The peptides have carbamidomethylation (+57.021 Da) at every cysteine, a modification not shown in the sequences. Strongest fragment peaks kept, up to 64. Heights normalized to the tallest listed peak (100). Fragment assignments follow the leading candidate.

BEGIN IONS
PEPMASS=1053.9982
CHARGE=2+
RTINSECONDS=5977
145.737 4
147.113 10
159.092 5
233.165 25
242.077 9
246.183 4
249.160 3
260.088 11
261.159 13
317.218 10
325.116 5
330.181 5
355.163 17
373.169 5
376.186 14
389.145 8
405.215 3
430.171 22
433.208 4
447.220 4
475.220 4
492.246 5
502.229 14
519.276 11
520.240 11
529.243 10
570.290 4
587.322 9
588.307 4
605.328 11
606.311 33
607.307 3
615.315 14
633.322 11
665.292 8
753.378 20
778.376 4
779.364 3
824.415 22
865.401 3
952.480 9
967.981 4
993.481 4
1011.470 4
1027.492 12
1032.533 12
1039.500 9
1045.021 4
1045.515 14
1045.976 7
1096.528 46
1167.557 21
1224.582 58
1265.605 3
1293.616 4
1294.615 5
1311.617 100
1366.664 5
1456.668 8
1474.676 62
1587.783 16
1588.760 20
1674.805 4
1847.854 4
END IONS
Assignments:
| m/z | ion |
|---|---|
| 147.113 | y1 |
| 233.165 | a2 |
| 242.077 | int. DGS-H2O |
| 246.183 | y2 |
| 260.088 | int. DGS |
| 261.159 | b2 |
| 317.218 | y3 |
| 373.169 | int. LDGS |
| 376.186 | b3 |
| 405.215 | a4 |
| 433.208 | b4 |
| 492.246 | a5 |
| 502.229 | b5-H2O |
| 519.276 | y5 |
| 520.240 | b5 |
| 605.328 | a6 |
| 606.311 | y6 |
| 615.315 | b6-H2O |
| 633.322 | b6 |
| 753.378 | y7 |
| 778.376 | b7-H2O |
| 824.415 | y8 |
| 865.401 | b8-H2O |
| 952.480 | y9 |
| 1011.470 | b10 |
| 1039.500 | y10 |
| 1096.528 | y11 |
| 1167.557 | y12 |
| 1224.582 | y13 |
| 1293.616 | y14-H2O |
| 1294.615 | y14-H2O isotope |
| 1311.617 | y14 |
| 1456.668 | y15-H2O |
| 1474.676 | y15 |
| 1587.783 | y16 |
| 1674.805 | y17 |
Possible identities:
  FLDGSLYSGAGSQAFSSDAVK, probability 99%
Modified residues: none | Precursor mass error: -4.1 ppm | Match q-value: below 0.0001 | Protein match: Uncharacterized protein (NEMVEDRAFT_v1g248027, A7SXZ9) | Residues: 66-86 | Measured neutral mass: 2105.982 Da

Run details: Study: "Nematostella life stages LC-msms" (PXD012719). The sample originates from Nematostella vectensis. Protease: trypsin. Instrument and fragmentation method: Q Exactive, HCD.